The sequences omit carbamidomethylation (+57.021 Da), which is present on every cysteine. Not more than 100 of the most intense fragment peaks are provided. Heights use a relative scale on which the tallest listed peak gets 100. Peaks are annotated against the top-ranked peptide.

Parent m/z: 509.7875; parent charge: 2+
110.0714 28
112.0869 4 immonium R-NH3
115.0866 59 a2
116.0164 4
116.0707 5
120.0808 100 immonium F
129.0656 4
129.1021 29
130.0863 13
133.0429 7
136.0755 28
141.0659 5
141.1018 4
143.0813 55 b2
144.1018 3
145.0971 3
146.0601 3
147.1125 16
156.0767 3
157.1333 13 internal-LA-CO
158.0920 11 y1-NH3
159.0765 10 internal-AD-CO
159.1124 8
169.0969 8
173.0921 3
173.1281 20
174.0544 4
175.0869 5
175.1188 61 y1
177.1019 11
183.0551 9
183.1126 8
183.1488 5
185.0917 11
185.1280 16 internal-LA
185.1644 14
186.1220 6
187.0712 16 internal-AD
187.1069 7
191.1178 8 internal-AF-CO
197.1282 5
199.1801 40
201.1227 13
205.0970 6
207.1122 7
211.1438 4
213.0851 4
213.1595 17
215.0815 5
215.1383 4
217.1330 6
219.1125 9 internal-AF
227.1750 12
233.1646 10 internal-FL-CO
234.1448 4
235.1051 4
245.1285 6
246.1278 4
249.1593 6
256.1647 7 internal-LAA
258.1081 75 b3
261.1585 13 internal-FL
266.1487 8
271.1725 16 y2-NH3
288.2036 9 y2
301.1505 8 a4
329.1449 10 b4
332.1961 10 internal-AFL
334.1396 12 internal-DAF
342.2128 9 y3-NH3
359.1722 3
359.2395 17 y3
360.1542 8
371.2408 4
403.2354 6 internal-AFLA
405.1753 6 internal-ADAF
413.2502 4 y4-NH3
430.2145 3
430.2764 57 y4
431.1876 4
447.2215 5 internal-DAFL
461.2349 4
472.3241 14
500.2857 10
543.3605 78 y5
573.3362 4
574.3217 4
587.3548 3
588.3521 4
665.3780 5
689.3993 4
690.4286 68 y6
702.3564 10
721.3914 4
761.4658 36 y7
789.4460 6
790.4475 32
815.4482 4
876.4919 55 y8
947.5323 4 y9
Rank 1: AADAFLAALR
Match probability: 0.99
Chemical formula: C46H75N13O13
Precursor error: -0.3 ppm
Residues whose order the peaks leave open: none

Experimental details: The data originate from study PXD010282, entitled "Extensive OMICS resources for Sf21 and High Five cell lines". Species listed for the study: Spodoptera frugiperda and Trichoplusia ni. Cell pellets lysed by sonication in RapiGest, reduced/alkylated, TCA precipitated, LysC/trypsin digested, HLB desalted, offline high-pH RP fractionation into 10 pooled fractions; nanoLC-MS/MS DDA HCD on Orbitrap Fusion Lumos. The sample: strain: Sf21; material: cells; extract: tryptic peptides, high pH reversed-phase prefractionated; method: MaxQuant Andromeda peak list, HCD FTMS. Proteins were digested with trypsin. Fragment m/z values are singly charged equivalents where a charge could be assigned, and as recorded otherwise.